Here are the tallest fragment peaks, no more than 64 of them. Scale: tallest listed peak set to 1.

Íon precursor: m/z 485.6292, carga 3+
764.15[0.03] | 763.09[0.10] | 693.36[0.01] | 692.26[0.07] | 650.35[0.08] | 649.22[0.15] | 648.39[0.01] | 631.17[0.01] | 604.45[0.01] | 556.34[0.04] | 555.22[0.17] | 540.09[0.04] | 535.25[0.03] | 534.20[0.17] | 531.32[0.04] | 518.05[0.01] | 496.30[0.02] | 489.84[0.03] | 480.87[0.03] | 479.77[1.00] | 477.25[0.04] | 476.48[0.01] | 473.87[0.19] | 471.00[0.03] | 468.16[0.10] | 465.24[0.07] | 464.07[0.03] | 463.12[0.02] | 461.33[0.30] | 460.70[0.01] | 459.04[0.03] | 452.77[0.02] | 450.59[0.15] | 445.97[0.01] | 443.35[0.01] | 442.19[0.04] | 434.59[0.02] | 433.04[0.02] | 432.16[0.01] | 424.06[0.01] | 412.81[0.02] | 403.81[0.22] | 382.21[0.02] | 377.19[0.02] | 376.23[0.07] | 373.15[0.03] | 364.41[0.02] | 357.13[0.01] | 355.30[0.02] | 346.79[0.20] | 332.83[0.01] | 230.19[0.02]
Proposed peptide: [TMT6plex]-LVIHNDGTK[TMT6plex], probability 99%
Formula: C59[13C]8H113N15[15N]2O18
Error: -0.1 ppm
Protein match: Volume-regulated anion channel subunit LRRC8D (Lrrc8d, Q8BGR2)
Position in protein: 617-625
Organism: Mus musculus
Neutral mass: 1453.866 Da
Marked peaks:
ion	m/z
b4++	346.79
y1	376.23
y1 13C	377.19
y5++	382.21
b5++	403.81
b2	442.19
b2 13C	443.35
y6++	450.59
b6++	461.33
y2	477.25
precursor-H2O+++	479.77
b7++	489.84
y3	534.20
y3 13C	535.25
b8++	540.09
b3	555.22
b3 13C	556.34
y4	649.22
y4 13C	650.35
b4	692.26
b4 13C	693.36
y5	763.09
y5 13C	764.15

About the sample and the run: Sample from Mus musculus. The enzyme used for digestion was trypsin. For these spectra the fragmentation method was CID. Expect fragment mass errors of up to 0.5 m/z.